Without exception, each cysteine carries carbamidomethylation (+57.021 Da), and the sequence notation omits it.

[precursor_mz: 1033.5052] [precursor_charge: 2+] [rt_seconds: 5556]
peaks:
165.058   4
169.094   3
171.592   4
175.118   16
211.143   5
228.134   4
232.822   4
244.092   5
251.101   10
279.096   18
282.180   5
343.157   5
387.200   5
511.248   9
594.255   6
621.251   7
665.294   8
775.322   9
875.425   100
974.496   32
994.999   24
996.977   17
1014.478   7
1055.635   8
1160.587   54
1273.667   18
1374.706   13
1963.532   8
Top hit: DYVNEATISVVPIANDAM(ox)K [near certain]
Elemental formula: C89H144N22O32S; Mass error: -3.8 ppm; Explained intensity: 74%; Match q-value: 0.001
Fragment assignments: 211.143 = internal-PI; 244.092 = internal-NE; 251.101 = a2; 279.096 = b2; 282.180 = internal-PIA; 343.157 = internal-VNE; 511.248 = internal-PIAND; 594.255 = y5; 621.251 = b5; 665.294 = y6; 775.322 = b7-H2O; 875.425 = y8; 974.496 = y9; 1160.587 = y11; 1273.667 = y12; 1374.706 = y13

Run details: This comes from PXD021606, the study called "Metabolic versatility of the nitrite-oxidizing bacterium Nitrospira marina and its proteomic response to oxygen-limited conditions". Organism of origin: Nitrospira marina Nb-295. Sample conditions: strain: Nb-295; material: cells. The proteins were cleaved with trypsin. Measured on Q Exactive.